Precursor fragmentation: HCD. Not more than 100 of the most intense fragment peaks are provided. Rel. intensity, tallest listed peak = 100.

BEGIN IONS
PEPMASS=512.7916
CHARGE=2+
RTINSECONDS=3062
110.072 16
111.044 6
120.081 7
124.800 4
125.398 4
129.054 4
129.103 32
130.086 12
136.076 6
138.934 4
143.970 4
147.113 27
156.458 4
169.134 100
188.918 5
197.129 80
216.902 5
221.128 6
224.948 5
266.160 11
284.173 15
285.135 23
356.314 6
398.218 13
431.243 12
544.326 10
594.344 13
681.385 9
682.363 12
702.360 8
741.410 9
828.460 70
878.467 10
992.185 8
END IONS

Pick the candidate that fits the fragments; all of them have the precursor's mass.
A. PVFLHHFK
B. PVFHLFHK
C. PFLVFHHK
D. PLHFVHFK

PVFHLFHK, choice B.

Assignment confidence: secure
Annotation: 110.072: imm. H, 120.081: imm. F, 129.103: y1-H2O, 130.086: y1-NH3, 147.113: y1, 169.134: a2, 197.129: b2, 266.160: y2-H2O, 284.173: y2, 285.135: int FH, 398.218: int FHL, 431.243: y3, 544.326: y4, 594.344: b5, 681.385: y5, 741.410: b6, 828.460: y6, 878.467: b7